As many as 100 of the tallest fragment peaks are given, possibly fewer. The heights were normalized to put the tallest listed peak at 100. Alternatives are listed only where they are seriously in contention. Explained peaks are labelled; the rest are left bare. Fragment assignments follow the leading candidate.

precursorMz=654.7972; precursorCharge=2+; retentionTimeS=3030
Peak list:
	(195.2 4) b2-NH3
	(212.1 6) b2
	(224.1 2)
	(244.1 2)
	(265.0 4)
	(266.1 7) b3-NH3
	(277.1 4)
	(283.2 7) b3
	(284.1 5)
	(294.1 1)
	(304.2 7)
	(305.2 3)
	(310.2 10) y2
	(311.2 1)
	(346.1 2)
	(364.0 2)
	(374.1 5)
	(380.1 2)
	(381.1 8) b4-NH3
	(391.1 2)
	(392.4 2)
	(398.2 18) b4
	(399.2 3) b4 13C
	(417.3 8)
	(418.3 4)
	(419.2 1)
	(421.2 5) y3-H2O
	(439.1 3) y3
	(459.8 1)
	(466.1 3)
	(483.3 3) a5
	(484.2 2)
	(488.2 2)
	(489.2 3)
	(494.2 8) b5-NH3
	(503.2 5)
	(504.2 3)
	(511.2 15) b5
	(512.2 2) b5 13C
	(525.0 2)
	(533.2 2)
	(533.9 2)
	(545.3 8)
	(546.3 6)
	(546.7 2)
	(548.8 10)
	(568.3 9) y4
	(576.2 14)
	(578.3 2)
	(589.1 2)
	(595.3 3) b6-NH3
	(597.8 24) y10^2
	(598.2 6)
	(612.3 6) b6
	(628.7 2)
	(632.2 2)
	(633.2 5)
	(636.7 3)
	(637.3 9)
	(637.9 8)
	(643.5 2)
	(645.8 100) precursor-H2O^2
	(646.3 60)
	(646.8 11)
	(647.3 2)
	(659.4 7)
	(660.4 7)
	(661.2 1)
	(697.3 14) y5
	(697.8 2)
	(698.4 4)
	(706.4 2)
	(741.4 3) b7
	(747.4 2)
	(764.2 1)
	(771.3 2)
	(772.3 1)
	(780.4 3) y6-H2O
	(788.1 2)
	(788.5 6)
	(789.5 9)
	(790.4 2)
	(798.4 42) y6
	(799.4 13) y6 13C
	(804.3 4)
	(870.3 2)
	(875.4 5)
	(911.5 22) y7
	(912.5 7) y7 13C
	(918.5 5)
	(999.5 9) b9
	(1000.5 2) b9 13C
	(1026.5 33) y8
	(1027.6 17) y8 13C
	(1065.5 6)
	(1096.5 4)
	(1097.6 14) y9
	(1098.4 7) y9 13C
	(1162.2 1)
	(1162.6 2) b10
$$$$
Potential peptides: {"NPADITEEEYK": "high"}
Formula: C56H85N13O23
Precursor mass error: -6.3 ppm
Backbone bonds with an ion: 10 of 10
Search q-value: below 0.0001
From protein: Histidine kinase/HSP90-like ATPase domain-containing protein (AB1Y20_016656, A0AB34ICA3)
Protein positions: 323-333
Order taken from the database: none

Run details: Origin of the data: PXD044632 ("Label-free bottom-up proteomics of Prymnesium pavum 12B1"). The sample originates from Prymnesium parvum. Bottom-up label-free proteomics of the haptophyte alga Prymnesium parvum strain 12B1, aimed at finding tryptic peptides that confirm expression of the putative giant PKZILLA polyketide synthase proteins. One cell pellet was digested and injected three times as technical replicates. Sample conditions: strain: 12B1; material: lyophilized cell pellet; extract: tryptic peptides (urea/SDS lysate). Peptides were produced with trypsin as the protease. Spectra from Orbitrap Fusion, fragmentation method CID. The fragment scans are low resolution (about ±0.5 m/z).